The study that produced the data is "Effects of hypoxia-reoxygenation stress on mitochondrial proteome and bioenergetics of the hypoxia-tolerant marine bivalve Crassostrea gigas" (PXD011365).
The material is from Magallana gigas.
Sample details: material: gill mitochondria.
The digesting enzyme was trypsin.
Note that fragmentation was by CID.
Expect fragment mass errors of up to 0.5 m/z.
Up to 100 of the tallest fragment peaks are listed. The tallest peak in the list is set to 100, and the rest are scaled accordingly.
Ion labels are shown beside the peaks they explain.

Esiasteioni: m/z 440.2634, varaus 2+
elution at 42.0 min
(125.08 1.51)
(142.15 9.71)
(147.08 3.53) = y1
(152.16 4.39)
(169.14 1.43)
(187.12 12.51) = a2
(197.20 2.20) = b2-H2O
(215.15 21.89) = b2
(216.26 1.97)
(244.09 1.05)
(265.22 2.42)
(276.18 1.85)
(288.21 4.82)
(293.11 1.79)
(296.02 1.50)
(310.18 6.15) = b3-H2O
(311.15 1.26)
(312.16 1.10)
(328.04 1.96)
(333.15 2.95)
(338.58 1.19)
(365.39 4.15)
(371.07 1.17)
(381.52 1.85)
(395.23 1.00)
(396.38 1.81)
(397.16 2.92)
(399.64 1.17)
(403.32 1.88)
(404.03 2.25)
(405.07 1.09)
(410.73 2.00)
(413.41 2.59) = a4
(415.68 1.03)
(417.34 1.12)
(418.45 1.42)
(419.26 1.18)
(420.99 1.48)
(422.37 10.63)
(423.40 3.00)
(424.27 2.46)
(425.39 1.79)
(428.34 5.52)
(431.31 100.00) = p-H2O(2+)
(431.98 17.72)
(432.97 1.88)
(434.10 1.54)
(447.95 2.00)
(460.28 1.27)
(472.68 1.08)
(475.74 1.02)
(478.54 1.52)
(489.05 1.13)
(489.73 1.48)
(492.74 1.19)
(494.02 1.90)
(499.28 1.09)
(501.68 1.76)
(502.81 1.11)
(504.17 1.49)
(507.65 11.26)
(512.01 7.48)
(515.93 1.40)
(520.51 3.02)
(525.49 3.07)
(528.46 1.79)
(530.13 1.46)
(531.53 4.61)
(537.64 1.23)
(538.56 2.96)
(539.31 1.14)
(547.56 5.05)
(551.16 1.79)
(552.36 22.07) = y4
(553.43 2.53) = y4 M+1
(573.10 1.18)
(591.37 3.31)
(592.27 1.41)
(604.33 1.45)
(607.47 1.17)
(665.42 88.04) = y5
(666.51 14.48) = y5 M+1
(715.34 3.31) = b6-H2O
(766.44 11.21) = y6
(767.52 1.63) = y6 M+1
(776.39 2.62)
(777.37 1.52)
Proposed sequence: LTILYEK
Estimated probability: 0.85
Monoisotopic mass: 878.5113 Da; Precursor error: +1.1 ppm; Share of listed intensity explained: 61%; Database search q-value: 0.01; Taxon: Magallana gigas; Stretches of unproven order: L4-E6